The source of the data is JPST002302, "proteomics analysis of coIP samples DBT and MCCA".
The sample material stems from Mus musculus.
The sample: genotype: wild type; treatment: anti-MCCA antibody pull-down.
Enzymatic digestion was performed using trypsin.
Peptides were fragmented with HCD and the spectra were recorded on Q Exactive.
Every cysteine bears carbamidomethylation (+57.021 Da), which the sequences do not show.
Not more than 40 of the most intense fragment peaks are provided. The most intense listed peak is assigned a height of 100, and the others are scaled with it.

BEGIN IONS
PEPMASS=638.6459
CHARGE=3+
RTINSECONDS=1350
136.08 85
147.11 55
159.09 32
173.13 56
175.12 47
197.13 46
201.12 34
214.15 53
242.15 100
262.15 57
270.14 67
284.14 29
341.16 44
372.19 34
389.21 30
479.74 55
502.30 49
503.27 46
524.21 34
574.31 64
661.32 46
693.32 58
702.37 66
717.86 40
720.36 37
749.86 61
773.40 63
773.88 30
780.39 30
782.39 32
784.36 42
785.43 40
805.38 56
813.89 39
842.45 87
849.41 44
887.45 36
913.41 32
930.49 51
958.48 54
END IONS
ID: SSIQITGALEDQM(ox)NQLK plus a sodium ion in place of a proton (+21.982 Da), site not determined [possible]
Fragment assignments: y1 at 147.11 | b3-H2O at 270.14 | y4 at 502.30 | y12-CH4SO++ at 661.32 | y12++ at 693.32 | y13-CH4SO++ at 717.86 | y13++ at 749.86 | y14-NH3++ at 805.38 | y14++ at 813.89